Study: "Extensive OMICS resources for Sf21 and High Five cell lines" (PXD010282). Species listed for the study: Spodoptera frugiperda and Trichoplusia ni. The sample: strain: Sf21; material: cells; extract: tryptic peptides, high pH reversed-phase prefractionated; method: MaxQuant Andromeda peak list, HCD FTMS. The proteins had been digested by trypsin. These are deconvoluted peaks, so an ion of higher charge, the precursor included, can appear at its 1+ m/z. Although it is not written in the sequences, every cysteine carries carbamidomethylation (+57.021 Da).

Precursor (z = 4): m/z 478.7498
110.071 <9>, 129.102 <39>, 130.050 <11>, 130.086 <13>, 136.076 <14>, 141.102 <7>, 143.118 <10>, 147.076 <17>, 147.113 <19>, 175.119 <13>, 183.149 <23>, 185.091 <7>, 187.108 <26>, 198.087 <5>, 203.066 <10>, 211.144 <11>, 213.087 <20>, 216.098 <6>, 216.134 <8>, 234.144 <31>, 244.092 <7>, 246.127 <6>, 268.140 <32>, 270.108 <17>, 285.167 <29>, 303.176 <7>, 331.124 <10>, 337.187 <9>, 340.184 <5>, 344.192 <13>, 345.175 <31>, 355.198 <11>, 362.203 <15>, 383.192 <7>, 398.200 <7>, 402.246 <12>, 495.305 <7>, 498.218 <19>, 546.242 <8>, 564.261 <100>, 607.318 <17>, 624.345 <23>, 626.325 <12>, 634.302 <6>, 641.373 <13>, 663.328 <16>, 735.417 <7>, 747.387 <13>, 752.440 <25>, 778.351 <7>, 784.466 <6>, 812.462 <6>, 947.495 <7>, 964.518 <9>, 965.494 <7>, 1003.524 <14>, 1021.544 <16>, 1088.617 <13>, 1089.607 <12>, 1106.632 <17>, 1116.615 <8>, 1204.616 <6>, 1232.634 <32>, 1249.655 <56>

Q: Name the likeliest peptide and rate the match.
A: QRPLEKPDGLDVSDQSK
Reliability: secure

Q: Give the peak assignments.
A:
147.113 → y(1) +K
234.144 → y(2) +S
362.203 → y(3) +Q
564.261 → y(5) +SD
663.328 → y(6) +V
778.351 → y(7) +D
285.167 → b(2) +QR
495.305 → b(4) +PL
624.345 → b(5) +E
752.440 → b(6) +K
964.518 → b(8) +PD
1021.544 → b(9) +G
1249.655 → b(11) +LD
129.102 → y(1)-18
130.086 → y(1)-17
216.134 → y(2)-18
344.192 → y(3)-18
345.175 → y(3)-17
268.140 → b(2)-17
607.318 → b(5)-17
735.417 → b(6)-17
947.495 → b(8)-17
1003.524 → b(9)-18
1116.615 → b(10)-18
1232.634 → b(11)-17
183.149 → internal PL-28
185.091 → internal PD-28
187.108 → internal VS
198.087 → internal QS-18
203.066 → internal SD
211.144 → internal PL
213.087 → internal PD
216.098 → internal QS
244.092 → internal DQ
270.108 → internal PDG
331.124 → internal SDQ
337.187 → internal EKP-18
340.184 → internal PLE
355.198 → internal EKP
383.192 → internal PDGL
398.200 → internal KPDG
498.218 → internal PDGLD

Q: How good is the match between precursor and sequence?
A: The calculated m/z equals 478.7497; accordingly, the error equals +0.2 ppm.

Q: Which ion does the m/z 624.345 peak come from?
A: The peak at m/z 624.345 comes from b(5), that is, the first 5 residues (QRPLE), charge 1+.